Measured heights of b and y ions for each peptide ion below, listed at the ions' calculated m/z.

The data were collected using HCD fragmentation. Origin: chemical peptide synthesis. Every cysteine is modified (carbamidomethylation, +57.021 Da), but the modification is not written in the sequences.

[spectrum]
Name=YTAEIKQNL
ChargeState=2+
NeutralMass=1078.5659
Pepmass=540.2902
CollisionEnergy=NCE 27
(132.1019,9) <y1>;
(246.1448,10) <y2>;
(265.1183,100) <b2>;
(336.1554,5) <b3>;
(372.7162,1) <y6(2+)>;
(374.2034,9) <y3>;
(408.2347,5) <y7(2+)>;
(417.7214,1) <b7(2+)>;
(458.7585,7) <y8(2+)>;
(465.1980,20) <b4>;
(474.7429,8) <b8(2+)>;
(502.2984,39) <y4>;
(578.2820,8) <b5>;
(615.3824,34) <y5>;
(706.3770,2) <b6>;
(744.4250,25) <y6>;
(815.4622,96) <y7>;
(834.4356,7) <b7>;
(916.5098,22) <y8>;
(948.4785,6) <b8>

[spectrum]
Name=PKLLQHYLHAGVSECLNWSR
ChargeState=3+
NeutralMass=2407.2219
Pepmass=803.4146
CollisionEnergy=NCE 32
(175.1190,24) <y1>;
(226.1550,63) <b2>;
(339.2391,48) <b3>;
(448.2303,10) <y3>;
(452.3231,15) <b4>;
(562.2732,22) <y4>;
(565.8271,23) <b9(2+)>;
(580.3817,10) <b5>;
(601.3456,16) <b10(2+)>;
(629.8564,30) <b11(2+)>;
(675.3573,12) <y5>;
(679.3906,13) <b12(2+)>;
(708.3279,24) <y12(2+)>;
(717.4406,9) <b6>;
(787.4279,9) <b14(2+)>;
(835.3879,28) <y6>;
(846.4016,11) <y14(2+)>;
(880.5040,38) <b7>;
(914.9310,19) <y15(2+)>;
(964.4305,23) <y7>;
(978.9603,8) <y16(2+)>;
(993.5880,27) <b8>;
(1051.4625,88) <y8>;
(1092.0443,25) <y18(2+)>;
(1150.5310,17) <y9>;
(1156.0918,10) <y19(2+)>;
(1207.5525,100) <y10>;
(1278.5896,86) <y11>;
(1415.6484,49) <y12>;
(1528.7325,18) <y13>;
(1691.7959,14) <y14>

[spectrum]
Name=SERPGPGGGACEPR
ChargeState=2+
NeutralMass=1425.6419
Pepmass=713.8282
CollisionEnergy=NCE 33
(175.1190,10) <y1>;
(217.0819,5) <b2>;
(272.1717,100) <y2>;
(373.1830,32) <b3>;
(450.7032,6) <y9(2+)>;
(527.2573,2) <b5>;
(527.7404,22) <y11(2+)>;
(561.2449,2) <y4>;
(605.7909,33) <y12(2+)>;
(689.3035,2) <y6>;
(866.4115,2) <b10>;
(900.3992,6) <y9>;
(957.4207,5) <y10>;
(1026.4421,4) <b11>;
(1054.4735,39) <y11>;
(1155.4847,67) <b12>

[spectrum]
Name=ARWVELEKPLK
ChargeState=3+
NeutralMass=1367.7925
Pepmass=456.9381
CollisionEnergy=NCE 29
(147.1128,28) <y1>;
(207.6160,2) <b3(2+)>;
(228.1455,10) <b2>;
(243.1759,3) <y4(2+)>;
(257.1502,1) <b4(2+)>;
(260.1969,6) <y2>;
(321.6715,9) <b5(2+)>;
(357.2496,62) <y3>;
(364.2393,20) <y6(2+)>;
(378.2136,2) <b6(2+)>;
(414.2248,20) <b3>;
(428.7606,4) <y7(2+)>;
(442.7349,1) <b7(2+)>;
(506.7823,1) <b8(2+)>;
(513.2932,67) <b4>;
(555.3087,12) <b9(2+)>;
(611.8508,17) <b10(2+)>;
(614.3872,43) <y5>;
(642.3358,100) <b5>;
(649.3850,1) <y10(2+)>;
(727.4713,35) <y6>;
(755.4199,26) <b6>;
(856.5139,17) <y7>;
(884.4625,31) <b7>;
(955.5823,1) <y8>;
(1012.5574,12) <b8>

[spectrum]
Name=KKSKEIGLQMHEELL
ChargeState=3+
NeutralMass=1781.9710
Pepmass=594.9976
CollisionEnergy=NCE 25
(129.1022,29) <b2(2+)>;
(132.1019,62) <y1>;
(245.1860,34) <y2>;
(257.1972,4) <b2>;
(301.1870,1) <b5(2+)>;
(344.2292,2) <b3>;
(357.7291,10) <b6(2+)>;
(374.2286,2) <y3>;
(386.2398,4) <b7(2+)>;
(442.7818,15) <b8(2+)>;
(450.2182,1) <y7(2+)>;
(472.3242,1) <b4>;
(503.2711,1) <y4>;
(506.8111,9) <b9(2+)>;
(572.3314,5) <b10(2+)>;
(601.3668,2) <b5>;
(640.3301,3) <y5>;
(640.8608,14) <b11(2+)>;
(705.3821,16) <b12(2+)>;
(714.4509,4) <b6>;
(763.8978,8) <y13(2+)>;
(769.9034,100) <b13(2+)>;
(826.4454,100) <b14(2+)>;
(827.9453,19) <y14(2+)>;
(884.5564,2) <b8>;
(899.4291,5) <y7>;
(1069.5347,4) <y9>

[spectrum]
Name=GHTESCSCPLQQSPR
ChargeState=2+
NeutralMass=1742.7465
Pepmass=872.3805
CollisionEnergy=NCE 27
(175.1190,10) <y1>;
(195.0876,100) <b2>;
(272.1717,31) <y2>;
(296.1353,59) <b3>;
(359.2037,47) <y3>;
(425.1779,35) <b4>;
(487.2623,32) <y4>;
(512.2100,26) <b5>;
(615.3209,27) <y5>;
(672.2406,13) <b6>;
(759.2726,14) <b7>;
(775.3403,12) <y13(2+)>;
(825.4577,91) <y7>;
(919.3033,40) <b8>;
(985.4884,38) <y8>;
(1072.5204,48) <y9>;
(1232.5510,29) <y10>;
(1257.4987,20) <b11>;
(1319.5831,56) <y11>;
(1385.5573,31) <b12>;
(1448.6257,71) <y12>;
(1472.5892,13) <b13>;
(1549.6733,82) <y13>

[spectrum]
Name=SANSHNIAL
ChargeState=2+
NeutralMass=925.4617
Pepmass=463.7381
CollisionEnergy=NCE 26
(132.1019,61) <y1>;
(159.0764,23) <b2>;
(203.1390,46) <y2>;
(273.1194,1) <b3>;
(306.1302,8) <b6(2+)>;
(362.6723,25) <b7(2+)>;
(398.1908,13) <b8(2+)>;
(497.2103,6) <b5>;
(567.3250,2) <y5>;
(611.2532,46) <b6>;
(654.3569,4) <y6>;
(724.3373,100) <b7>;
(768.3999,22) <y7>;
(795.3744,73) <b8>;
(839.4370,1) <y8>

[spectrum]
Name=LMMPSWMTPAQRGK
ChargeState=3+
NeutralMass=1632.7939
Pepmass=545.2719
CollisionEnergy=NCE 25
(147.1128,1) <y1>;
(204.1343,1) <y2>;
(245.1318,46) <b2>;
(328.6956,5) <y6(2+)>;
(360.2354,1) <y3>;
(376.1723,4) <b3>;
(379.2194,1) <y7(2+)>;
(444.7396,1) <y8(2+)>;
(488.2939,1) <y4>;
(537.7793,4) <y9(2+)>;
(559.3311,1) <y5>;
(581.2953,6) <y10(2+)>;
(629.8217,100) <y11(2+)>;
(656.3839,17) <y6>;
(695.3419,95) <y12(2+)>;
(746.3364,1) <b6>;
(757.4315,7) <y7>;
(760.8622,17) <y13(2+)>;
(877.3769,1) <b7>;
(888.4720,4) <y8>;
(1074.5513,1) <y9>;
(1161.5834,1) <y10>;
(1258.6361,1) <y11>

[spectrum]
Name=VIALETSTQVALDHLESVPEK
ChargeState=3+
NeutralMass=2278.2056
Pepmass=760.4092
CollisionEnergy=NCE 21
(147.1128,1) <y1>;
(213.1598,33) <b2>;
(284.1969,22) <b3>;
(373.2082,7) <y3>;
(397.2809,8) <b4>;
(469.7507,1) <y8(2+)>;
(472.2766,1) <y4>;
(526.3235,8) <b5>;
(559.3086,1) <y5>;
(583.8062,2) <y10(2+)>;
(619.3248,2) <y11(2+)>;
(627.3712,2) <b6>;
(668.8590,2) <y12(2+)>;
(688.3512,1) <y6>;
(714.4033,1) <b7>;
(732.8883,2) <y13(2+)>;
(739.8961,1) <b14(2+)>;
(783.4121,7) <y14(2+)>;
(801.4352,1) <y7>;
(826.9282,15) <y15(2+)>;
(877.4520,36) <y16(2+)>;
(904.4755,1) <b17(2+)>;
(938.4942,1) <y8>;
(941.9733,47) <y17(2+)>;
(943.5095,1) <b9>;
(998.5153,30) <y18(2+)>;
(1002.5360,1) <b19(2+)>;
(1034.0338,100) <y19(2+)>;
(1042.5779,1) <b10>;
(1053.5211,1) <y9>;
(1090.5759,2) <y20(2+)>;
(1113.6150,1) <b11>;
(1166.6052,1) <y10>;
(1237.6423,1) <y11>

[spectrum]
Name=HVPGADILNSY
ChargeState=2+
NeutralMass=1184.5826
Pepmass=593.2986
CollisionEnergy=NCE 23
(182.0812,42) <y1>;
(237.1346,72) <b2>;
(269.1132,100) <y2>;
(289.1401,1) <b6(2+)>;
(345.6821,18) <b7(2+)>;
(383.1561,41) <y3>;
(391.2088,1) <b4>;
(402.2242,53) <b8(2+)>;
(459.2456,29) <b9(2+)>;
(462.2459,6) <b5>;
(496.2402,13) <y4>;
(502.7616,100) <b10(2+)>;
(577.2729,21) <b6>;
(609.3243,2) <y5>;
(690.3569,93) <b7>;
(724.3512,1) <y6>;
(803.4410,91) <b8>;
(917.4839,68) <b9>;
(949.4625,15) <y9>;
(1004.5160,23) <b10>

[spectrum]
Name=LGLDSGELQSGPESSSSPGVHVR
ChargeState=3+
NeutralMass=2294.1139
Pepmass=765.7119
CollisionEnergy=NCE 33
(171.1128,26) <b2>;
(175.1190,20) <y1>;
(206.1268,3) <y3(2+)>;
(274.1874,12) <y2>;
(284.1969,8) <b3>;
(332.6981,40) <y6(2+)>;
(376.2141,9) <y7(2+)>;
(399.2238,18) <b4>;
(411.2463,34) <y3>;
(419.7301,2) <y8(2+)>;
(463.2462,2) <y9(2+)>;
(486.2558,5) <b5>;
(506.7621,4) <y10(2+)>;
(510.3147,4) <y4>;
(543.2773,2) <b6>;
(567.3362,16) <y5>;
(619.8098,15) <y12(2+)>;
(648.3206,12) <y13(2+)>;
(664.3889,100) <y6>;
(672.3199,21) <b7>;
(691.8366,12) <y14(2+)>;
(751.4210,39) <y7>;
(755.8658,6) <y15(2+)>;
(785.4039,9) <b8>;
(812.4079,10) <y16(2+)>;
(838.4530,37) <y8>;
(876.9292,2) <y17(2+)>;
(905.4399,7) <y18(2+)>;
(913.4625,7) <b9>;
(925.4850,36) <y9>;
(948.9559,4) <y19(2+)>;
(1000.4946,6) <b10>;
(1006.4694,6) <y20(2+)>;
(1012.5170,36) <y10>;
(1057.5160,5) <b11>;
(1091.5222,6) <y22(2+)>;
(1141.5596,8) <y11>;
(1238.6124,16) <y12>;
(1283.6113,2) <b13>;
(1295.6339,16) <y13>;
(1382.6659,22) <y14>;
(1510.7245,4) <y15>

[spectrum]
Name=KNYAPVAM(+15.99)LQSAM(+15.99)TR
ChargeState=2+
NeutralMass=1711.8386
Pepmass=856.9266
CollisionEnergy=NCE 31
(175.1190,10) <y1>;
(243.1452,22) <b2>;
(406.2085,15) <b3>;
(477.2456,55) <b4>;
(574.2984,3) <b5>;
(581.2712,9) <y5>;
(618.8074,21) <y11(2+)>;
(654.3259,5) <y12(2+)>;
(673.3668,10) <b6>;
(709.3298,13) <y6>;
(744.4039,5) <b7>;
(822.4138,14) <y7>;
(969.4492,10) <y8>;
(1040.4863,16) <y9>;
(1139.5547,4) <y10>;
(1236.6075,100) <y11>;
(1307.6447,18) <y12>;
(1470.7080,5) <y13>

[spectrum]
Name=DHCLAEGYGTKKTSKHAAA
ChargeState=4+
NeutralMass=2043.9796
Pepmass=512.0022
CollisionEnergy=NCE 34
(161.0921,12) <y2>;
(232.1292,3) <y3>;
(253.0931,55) <b2>;
(299.1261,7) <b5(2+)>;
(343.1850,2) <y7(2+)>;
(363.6474,4) <b6(2+)>;
(367.2121,4) <y11(3+)>;
(369.1881,17) <y4>;
(407.2325,3) <y8(2+)>;
(413.1238,81) <b3>;
(421.5666,14) <y12(3+)>;
(440.5737,19) <y13(3+)>;
(471.2800,8) <y9(2+)>;
(483.5879,4) <y14(3+)>;
(497.2831,9) <y5>;
(507.2670,6) <y15(3+)>;
(521.8038,7) <y10(2+)>;
(526.2078,100) <b4>;
(550.3146,68) <y11(2+)>;
(584.3151,8) <y6>;
(597.2449,69) <b5>;
(628.9722,6) <b17(3+)>;
(631.8462,33) <y12(2+)>;
(652.6512,4) <b18(3+)>;
(660.3569,98) <y13(2+)>;
(685.3628,12) <y7>;
(724.8782,47) <y14(2+)>;
(726.2875,8) <b6>;
(760.3968,11) <y15(2+)>;
(783.3090,20) <b7>;
(813.4577,12) <y8>

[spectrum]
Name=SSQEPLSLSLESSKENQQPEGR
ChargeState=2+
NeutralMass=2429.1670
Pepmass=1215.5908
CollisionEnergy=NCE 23
(232.1404,21) <y2>;
(432.1725,11) <b4>;
(458.2358,61) <y4>;
(586.2944,12) <y5>;
(828.3959,28) <y7>;
(842.4254,15) <b8>;
(894.9398,18) <y16(2+)>;
(957.4385,15) <y8>;
(1000.0082,100) <y18(2+)>;
(1064.5294,23) <y19(2+)>;
(1171.5841,27) <b11>;
(1172.5654,14) <y10>;
(1259.5974,46) <y11>;
(1388.6400,17) <y12>;
(1501.7241,10) <y13>;
(1588.7561,39) <y14>;
(1602.7858,12) <b15>;
(1788.8722,10) <y16>;
(1844.8872,10) <b17>;
(1972.9458,31) <b18>